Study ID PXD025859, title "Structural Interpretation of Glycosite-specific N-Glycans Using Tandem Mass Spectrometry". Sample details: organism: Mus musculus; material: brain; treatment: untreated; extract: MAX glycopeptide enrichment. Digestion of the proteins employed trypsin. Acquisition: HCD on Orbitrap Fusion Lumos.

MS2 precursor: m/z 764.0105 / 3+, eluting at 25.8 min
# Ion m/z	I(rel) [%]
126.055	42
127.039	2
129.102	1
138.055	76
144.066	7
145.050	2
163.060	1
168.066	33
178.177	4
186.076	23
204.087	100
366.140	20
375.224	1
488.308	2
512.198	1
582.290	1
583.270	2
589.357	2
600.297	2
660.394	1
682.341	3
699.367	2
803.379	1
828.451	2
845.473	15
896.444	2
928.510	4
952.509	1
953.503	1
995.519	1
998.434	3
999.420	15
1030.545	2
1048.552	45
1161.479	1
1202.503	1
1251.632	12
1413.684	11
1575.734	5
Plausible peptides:
- AN[+1444.5339]ATIEVK - good
Modified residues: an N-glycan of composition HexNAc4Hex3Fuc1 on N2
Calculated mass: 2288.9993 Da
Explained intensity: 81%
Bond coverage: 6 of 7
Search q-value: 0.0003
Neutral mass: 2289.010 Da
Identified fragments:
y3	375.224
y4	488.308
y5	589.357
y6	660.394
b6	600.297
b7	699.367
y1-H2O	129.102
b6-H2O	582.290
b6-NH3	583.270
b7-NH3	682.341
oxonium HexNAc fragment	138.055
oxonium HexNAc fragment	144.066
oxonium HexNAc-2H2O	168.066
oxonium HexNAc-H2O	186.076
oxonium HexNAc	204.087
oxonium HexHexNAc	366.140
oxonium HexHexNAcFuc	512.198
Y0	845.473
Y1	1048.552
Y2	1251.632
Y3	1413.684
Y4	1575.734